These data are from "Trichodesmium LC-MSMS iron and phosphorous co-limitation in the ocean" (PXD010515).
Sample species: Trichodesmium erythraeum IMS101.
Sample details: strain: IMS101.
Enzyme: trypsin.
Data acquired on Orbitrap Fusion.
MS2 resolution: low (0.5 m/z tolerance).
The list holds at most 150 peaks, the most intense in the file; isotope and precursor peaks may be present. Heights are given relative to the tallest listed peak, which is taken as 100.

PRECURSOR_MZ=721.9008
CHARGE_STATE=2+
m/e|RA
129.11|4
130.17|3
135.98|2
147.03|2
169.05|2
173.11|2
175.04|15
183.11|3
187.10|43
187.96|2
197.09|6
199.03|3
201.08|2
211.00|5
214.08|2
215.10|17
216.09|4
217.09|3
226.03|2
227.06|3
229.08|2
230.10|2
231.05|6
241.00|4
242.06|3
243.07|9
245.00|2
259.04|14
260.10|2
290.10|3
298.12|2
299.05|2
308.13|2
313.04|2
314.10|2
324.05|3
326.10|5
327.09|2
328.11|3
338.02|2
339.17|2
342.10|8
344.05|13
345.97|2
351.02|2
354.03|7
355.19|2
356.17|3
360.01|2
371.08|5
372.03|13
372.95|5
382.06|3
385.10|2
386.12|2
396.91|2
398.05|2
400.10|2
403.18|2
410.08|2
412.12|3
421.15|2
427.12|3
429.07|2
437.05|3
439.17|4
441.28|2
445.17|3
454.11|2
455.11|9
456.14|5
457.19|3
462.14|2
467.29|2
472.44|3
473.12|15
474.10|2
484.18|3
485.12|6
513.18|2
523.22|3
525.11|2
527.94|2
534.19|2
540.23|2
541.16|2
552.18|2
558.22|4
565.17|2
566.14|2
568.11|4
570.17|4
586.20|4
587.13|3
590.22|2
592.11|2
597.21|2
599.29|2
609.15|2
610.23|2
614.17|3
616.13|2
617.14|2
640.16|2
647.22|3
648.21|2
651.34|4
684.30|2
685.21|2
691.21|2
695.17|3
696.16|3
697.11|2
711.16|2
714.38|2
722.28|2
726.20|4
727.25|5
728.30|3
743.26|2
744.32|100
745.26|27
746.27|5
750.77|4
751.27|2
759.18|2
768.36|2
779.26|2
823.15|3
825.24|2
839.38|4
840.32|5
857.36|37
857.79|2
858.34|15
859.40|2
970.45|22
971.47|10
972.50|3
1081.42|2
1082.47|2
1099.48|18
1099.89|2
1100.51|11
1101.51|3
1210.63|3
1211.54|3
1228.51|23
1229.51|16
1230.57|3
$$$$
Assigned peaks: y1 +R (175.04), y2 +D (290.10), y5 +LMI (647.22), y6 +P (744.32), y7 +L (857.36), y8 +I (970.45), y9 +E (1099.48), y10 +E (1228.51), b2 +TL (215.10), b3 +E (344.05), b4 +E (473.12), b5 +I (586.20), y6-NH3 (727.25), y7-H2O (839.38), y7-NH3 (840.32), y9-NH3 (1082.47), y10-H2O (1210.63), y10-NH3 (1211.54), b2-H2O (197.09), b3-H2O (326.10), b4-H2O (455.11), b5-H2O (568.11), a2 (187.10), a4 (445.17), a5 (558.22), b4 13C (474.10), y5 13C (648.21), y6-NH3 13C (728.30), y6 13C (745.26), y8 13C (971.47), y10 13C (1229.51)
Best hit: TLEEILPLMIDR
Assignment confidence: very high
Modifications: none | Matched intensity: 54% | Bond coverage: 8 of 11 | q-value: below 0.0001 | Organism: Trichodesmium erythraeum | Neutral mass: 1441.787 Da